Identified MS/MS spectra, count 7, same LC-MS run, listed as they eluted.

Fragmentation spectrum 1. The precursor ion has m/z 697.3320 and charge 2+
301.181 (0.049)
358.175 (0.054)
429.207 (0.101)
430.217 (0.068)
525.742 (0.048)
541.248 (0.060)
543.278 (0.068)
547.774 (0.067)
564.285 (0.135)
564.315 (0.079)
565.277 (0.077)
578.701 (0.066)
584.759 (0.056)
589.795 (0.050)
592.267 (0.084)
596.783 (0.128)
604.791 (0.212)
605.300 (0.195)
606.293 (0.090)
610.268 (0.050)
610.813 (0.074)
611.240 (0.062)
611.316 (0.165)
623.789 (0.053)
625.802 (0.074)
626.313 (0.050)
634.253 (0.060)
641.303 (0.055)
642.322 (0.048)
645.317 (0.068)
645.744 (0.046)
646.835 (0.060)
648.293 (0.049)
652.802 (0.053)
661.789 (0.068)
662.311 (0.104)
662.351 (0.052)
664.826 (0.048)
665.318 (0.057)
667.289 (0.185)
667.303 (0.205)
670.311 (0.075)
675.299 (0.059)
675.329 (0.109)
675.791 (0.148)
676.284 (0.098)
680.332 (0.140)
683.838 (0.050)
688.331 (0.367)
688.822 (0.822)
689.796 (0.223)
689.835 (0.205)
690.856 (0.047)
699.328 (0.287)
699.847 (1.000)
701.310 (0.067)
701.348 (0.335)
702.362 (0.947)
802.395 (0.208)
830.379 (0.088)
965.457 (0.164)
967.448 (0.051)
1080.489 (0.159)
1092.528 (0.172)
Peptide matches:
1) ANKDYTHFNQR - high, 99%
Bonds covered: 7 of 10
Neutral mass: 1392.649 Da
Order not fixed by the main ion series: A1-N2, F8-Q10
Peak annotations: 429.207 (b4) | 564.285 (y4) | 592.267 (b5) | 604.791 (y9²⁺) | 610.268 (b10²⁺) | 652.802 (y10-H2O²⁺) | 675.299 (b6-H2O) | 676.284 (b6-NH3) | 688.331 (precursor-H2O²⁺) | 688.822 (precursor-NH3²⁺) | 701.348 (y5) | 802.395 (y6) | 830.379 (b7) | 965.457 (y7) | 1080.489 (y8)

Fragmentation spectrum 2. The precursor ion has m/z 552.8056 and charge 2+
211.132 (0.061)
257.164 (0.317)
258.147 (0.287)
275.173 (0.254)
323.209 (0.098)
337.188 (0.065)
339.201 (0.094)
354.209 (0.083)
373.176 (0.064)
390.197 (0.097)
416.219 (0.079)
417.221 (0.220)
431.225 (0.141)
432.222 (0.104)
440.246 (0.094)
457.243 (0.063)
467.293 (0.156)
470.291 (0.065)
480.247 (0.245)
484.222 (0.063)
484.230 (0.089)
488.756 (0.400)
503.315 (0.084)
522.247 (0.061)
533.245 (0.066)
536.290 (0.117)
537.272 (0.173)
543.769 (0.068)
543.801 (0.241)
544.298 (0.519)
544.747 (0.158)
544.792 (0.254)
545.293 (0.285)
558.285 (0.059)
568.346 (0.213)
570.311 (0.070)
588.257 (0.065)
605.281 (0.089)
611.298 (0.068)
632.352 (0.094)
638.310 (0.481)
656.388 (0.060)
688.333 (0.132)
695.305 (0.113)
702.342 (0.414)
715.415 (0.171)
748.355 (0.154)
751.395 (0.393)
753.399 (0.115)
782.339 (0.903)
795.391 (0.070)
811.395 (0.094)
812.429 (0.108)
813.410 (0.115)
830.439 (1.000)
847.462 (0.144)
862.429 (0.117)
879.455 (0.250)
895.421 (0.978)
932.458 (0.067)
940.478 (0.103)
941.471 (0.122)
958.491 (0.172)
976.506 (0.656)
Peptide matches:
1) KPQLTFDQK - high, 99%
Bonds covered: 8 of 8
Neutral mass: 1103.597 Da
Order not fixed by the main ion series: none
Peak annotations: 258.147 (y2-NH3) | 275.173 (y2) | 337.188 (b3-NH3) | 339.201 (PQL internal) | 354.209 (b3) | 373.176 (y3-NH3) | 390.197 (y3) | 431.225 (y7-H2O²⁺) | 440.246 (PQLT internal) | 467.293 (b4) | 480.247 (y8-NH3²⁺) | 488.756 (y8²⁺) | 537.272 (y4) | 543.801 (precursor-H2O²⁺) | 544.298 (precursor-NH3²⁺) | 568.346 (b5) | 638.310 (y5) | 702.342 (PQLTFD internal) | 715.415 (b6) | 751.395 (y6) | 812.429 (b7-H2O) | 813.410 (b7-NH3) | 830.439 (b7) | 862.429 (y7-NH3) | 879.455 (y7) | 940.478 (b8-H2O) | 941.471 (b8-NH3) | 958.491 (b8) | 976.506 (y8)

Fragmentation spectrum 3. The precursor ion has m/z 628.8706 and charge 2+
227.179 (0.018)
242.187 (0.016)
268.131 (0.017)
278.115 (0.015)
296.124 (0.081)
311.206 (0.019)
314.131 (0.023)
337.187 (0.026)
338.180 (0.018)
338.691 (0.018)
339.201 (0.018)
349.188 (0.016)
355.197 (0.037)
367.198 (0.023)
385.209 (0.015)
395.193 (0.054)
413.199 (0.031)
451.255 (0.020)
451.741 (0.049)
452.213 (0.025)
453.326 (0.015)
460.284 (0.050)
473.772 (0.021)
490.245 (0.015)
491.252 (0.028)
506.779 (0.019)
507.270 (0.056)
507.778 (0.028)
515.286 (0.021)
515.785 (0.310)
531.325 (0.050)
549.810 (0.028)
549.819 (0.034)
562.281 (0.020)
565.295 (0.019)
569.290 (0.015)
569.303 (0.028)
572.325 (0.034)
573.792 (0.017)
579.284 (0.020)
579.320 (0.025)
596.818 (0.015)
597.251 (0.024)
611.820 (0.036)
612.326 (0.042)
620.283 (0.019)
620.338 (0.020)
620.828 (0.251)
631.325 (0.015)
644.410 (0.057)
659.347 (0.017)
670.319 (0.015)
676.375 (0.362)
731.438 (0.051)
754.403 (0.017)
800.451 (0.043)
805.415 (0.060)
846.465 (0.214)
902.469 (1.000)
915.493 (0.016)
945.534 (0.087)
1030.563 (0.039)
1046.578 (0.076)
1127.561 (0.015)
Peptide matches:
1) IIKPEPGAIYR - high, 99%
Bonds covered: 7 of 10
Neutral mass: 1255.727 Da
Order not fixed by the main ion series: G7-I9, Y10-R11
Peak annotations: 242.187 (IK internal) | 337.187 (KPE-H2O internal) | 338.180 (y2) | 338.691 (y6²⁺) | 339.201 (PGAI internal) | 355.197 (KPE internal) | 451.741 (y8²⁺) | 452.213 (PEPGA internal) | 460.284 (b9²⁺) | 506.779 (y9-H2O²⁺) | 507.270 (y9-NH3²⁺) | 515.785 (y9²⁺) | 565.295 (PEPGAI internal) | 572.325 (y10²⁺) | 579.320 (y5) | 659.347 (y6-NH3) | 676.375 (y6) | 805.415 (y7) | 902.469 (y8) | 1030.563 (y9)

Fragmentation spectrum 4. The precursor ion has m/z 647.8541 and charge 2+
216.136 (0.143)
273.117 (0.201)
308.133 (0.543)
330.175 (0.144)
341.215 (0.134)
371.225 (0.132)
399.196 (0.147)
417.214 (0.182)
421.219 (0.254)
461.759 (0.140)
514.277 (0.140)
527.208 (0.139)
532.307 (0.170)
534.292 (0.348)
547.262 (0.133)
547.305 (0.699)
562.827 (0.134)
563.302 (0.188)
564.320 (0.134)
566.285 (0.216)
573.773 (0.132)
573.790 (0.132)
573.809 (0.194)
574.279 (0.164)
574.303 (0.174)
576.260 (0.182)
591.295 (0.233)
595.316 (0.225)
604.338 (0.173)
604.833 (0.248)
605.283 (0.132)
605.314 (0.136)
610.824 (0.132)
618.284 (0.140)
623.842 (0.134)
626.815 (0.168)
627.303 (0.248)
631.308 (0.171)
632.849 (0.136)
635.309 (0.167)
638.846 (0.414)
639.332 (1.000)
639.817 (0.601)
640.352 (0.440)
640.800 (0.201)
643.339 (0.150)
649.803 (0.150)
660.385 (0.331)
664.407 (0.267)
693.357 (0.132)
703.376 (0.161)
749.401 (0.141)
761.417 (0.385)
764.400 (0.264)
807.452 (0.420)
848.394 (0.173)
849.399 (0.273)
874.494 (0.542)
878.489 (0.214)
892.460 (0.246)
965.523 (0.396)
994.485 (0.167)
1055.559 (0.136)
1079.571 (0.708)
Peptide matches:
1) SKNSAFLGTELK - high, 99%
Bonds covered: 7 of 11
Neutral mass: 1293.694 Da
Order not fixed by the main ion series: G8-K12
Peak annotations: 216.136 (b2) | 273.117 (NSA internal) | 330.175 (b3) | 371.225 (y3-H2O) | 399.196 (b4-H2O) | 417.214 (b4) | 547.305 (y5) | 566.285 (b11-NH3²⁺) | 595.316 (y11-H2O²⁺) | 604.338 (y11²⁺) | 618.284 (b6-NH3) | 635.309 (b6) | 638.846 (precursor-H2O²⁺) | 639.332 (precursor-NH3²⁺) | 660.385 (y6) | 807.452 (y7) | 878.489 (y8) | 965.523 (y9) | 1079.571 (y10)

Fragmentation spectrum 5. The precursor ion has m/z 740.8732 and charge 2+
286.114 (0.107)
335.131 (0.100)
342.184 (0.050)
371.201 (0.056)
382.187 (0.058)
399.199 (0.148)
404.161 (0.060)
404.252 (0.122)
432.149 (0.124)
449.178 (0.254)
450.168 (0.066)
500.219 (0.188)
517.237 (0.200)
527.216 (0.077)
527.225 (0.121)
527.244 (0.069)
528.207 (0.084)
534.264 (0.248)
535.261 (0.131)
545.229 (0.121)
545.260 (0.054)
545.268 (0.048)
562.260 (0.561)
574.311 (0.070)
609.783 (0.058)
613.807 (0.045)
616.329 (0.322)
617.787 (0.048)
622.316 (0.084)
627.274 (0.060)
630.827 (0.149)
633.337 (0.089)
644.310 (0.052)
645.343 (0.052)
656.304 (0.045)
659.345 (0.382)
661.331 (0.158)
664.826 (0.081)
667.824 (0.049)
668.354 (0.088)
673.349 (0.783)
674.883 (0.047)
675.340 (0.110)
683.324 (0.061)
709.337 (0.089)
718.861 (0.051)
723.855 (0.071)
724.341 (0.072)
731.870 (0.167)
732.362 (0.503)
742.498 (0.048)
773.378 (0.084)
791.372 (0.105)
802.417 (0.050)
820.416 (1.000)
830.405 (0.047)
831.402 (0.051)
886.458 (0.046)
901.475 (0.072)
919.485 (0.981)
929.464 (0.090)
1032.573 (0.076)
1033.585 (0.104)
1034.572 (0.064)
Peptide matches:
1) YGNNIVFGPDKEK - high, 99%
Bonds covered: 10 of 12
Neutral mass: 1479.732 Da
Order not fixed by the main ion series: P9-D10, K11-E12
Peak annotations: 286.114 (GNN internal) | 335.131 (b3) | 399.199 (GNNI internal) | 404.252 (y3) | 432.149 (b4-NH3) | 449.178 (b4) | 534.264 (a5) | 545.229 (b5-NH3) | 562.260 (b5) | 616.329 (y5) | 622.316 (y11-NH3²⁺) | 630.827 (y11²⁺) | 633.337 (a6) | 644.310 (b6-NH3) | 659.345 (y12²⁺) | 661.331 (b6) | 667.824 (b12²⁺) | 673.349 (y6) | 731.870 (precursor-H2O²⁺) | 732.362 (precursor-NH3²⁺) | 791.372 (b7-NH3) | 802.417 (y7-H2O) | 820.416 (y7) | 901.475 (y8-H2O) | 919.485 (y8) | 1032.573 (y9)

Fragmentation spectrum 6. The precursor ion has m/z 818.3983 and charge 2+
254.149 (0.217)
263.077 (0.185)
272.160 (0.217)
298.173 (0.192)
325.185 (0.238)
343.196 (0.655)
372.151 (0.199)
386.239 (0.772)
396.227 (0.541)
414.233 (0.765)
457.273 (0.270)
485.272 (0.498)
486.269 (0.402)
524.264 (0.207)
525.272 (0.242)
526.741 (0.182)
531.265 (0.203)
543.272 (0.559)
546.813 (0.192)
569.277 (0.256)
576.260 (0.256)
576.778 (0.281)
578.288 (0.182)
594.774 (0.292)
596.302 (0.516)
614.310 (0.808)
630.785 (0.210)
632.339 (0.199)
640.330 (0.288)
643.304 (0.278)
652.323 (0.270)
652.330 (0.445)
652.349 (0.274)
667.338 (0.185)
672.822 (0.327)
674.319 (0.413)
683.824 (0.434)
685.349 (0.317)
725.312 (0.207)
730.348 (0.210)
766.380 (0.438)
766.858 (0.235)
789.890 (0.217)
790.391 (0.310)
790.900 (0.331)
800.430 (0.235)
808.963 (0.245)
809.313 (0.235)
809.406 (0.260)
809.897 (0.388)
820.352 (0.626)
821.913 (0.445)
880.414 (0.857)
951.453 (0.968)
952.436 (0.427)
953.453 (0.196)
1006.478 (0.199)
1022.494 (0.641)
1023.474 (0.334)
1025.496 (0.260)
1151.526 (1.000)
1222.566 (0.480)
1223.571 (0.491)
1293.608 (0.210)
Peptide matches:
1) ASLAAAEAANNQDYVK - high, 99%
Bonds covered: 10 of 15
Neutral mass: 1634.782 Da
Order not fixed by the main ion series: A1-L3, D13-K16
Peak annotations: 254.149 (b3-H2O) | 272.160 (b3) | 325.185 (b4-H2O) | 343.196 (b4) | 386.239 (a5) | 396.227 (b5-H2O) | 414.233 (b5) | 457.273 (a6) | 485.272 (b6) | 524.264 (y4) | 576.260 (y10²⁺) | 596.302 (b7-H2O) | 614.310 (b7) | 652.330 (y5) | 667.338 (b8-H2O) | 674.319 (y13-NH3²⁺) | 685.349 (b8) | 730.348 (y14-H2O²⁺) | 766.380 (y6) | 809.406 (precursor-H2O²⁺) | 809.897 (precursor-NH3²⁺) | 880.414 (y7) | 951.453 (y8) | 1022.494 (y9) | 1151.526 (y10) | 1222.566 (y11) | 1223.571 (y11+i) | 1293.608 (y12)

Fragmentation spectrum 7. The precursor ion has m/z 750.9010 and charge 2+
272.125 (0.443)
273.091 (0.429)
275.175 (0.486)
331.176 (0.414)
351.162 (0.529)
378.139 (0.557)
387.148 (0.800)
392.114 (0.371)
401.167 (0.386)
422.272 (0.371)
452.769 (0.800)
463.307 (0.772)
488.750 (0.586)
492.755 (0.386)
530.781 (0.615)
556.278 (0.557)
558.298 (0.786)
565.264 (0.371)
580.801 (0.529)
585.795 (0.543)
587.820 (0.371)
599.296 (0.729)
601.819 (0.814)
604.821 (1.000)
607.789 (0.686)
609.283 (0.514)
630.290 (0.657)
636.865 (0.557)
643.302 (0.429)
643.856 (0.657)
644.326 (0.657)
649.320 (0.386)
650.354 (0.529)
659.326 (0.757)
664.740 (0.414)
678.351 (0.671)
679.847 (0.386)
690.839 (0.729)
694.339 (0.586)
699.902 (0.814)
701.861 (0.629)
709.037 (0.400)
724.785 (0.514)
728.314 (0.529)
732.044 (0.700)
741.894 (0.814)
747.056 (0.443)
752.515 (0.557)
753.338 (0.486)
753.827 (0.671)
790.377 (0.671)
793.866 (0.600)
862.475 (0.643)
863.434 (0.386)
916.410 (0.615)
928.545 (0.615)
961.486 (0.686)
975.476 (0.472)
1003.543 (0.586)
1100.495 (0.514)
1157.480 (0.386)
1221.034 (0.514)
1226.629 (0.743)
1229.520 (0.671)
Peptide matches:
1) GRDVQSIVEELQK - fairly high, 85%
Bonds covered: 3 of 12
Neutral mass: 1499.787 Da
Order not fixed by the main ion series: G1-Q5, S6-E9, E10-L11, Q12-K13
Peak annotations: 275.175 (y2) | 492.755 (b9²⁺) | 556.278 (b5) | 604.821 (b11-H2O²⁺) | 741.894 (precursor-H2O²⁺) | 1226.629 (b11)

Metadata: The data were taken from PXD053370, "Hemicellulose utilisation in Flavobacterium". The analysed material came from Flavobacterium sp. F52. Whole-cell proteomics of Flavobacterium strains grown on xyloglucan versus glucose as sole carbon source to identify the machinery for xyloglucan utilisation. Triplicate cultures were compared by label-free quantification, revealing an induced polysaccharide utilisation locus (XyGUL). Recorded for this sample: strain: DSM2064 (UW101); material: whole cells; medium: minimal A medium with glucose. Enzyme used for proteolysis: trypsin. Instrument used: Orbitrap Fusion.